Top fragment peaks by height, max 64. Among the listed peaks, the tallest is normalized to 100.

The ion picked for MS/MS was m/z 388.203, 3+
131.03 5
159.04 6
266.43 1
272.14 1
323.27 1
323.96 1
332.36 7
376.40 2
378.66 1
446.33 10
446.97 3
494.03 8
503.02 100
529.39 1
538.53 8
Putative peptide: SALLDKKDEGS
Assignment confidence: 99%
Modified residues: none | Calculated monoisotopic mass: 1161.5877 Da | Share of listed intensity explained: 93% | Bond coverage: 4 of 10 | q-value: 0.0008 | Order taken from the database: L4-D5, K6-S11
Fragment ions:
131.03 5 a2
159.04 6 b2
266.43 1 ?
272.14 1 b3
323.27 1 ?
323.96 1 ?
332.36 7 y6²⁺
376.40 2 ?
378.66 1 ?
446.33 10 y8²⁺
446.97 3 ?
494.03 8 y9-H2O²⁺
503.02 100 y9²⁺
529.39 1 ?
538.53 8 y10²⁺

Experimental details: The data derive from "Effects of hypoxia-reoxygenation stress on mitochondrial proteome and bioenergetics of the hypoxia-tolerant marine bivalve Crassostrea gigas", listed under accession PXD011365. Origin (species): Magallana gigas. Recorded for this sample: material: gill mitochondria. Enzyme used for proteolysis: trypsin. Frag. method: CID. Expect fragment mass errors of up to 0.5 m/z.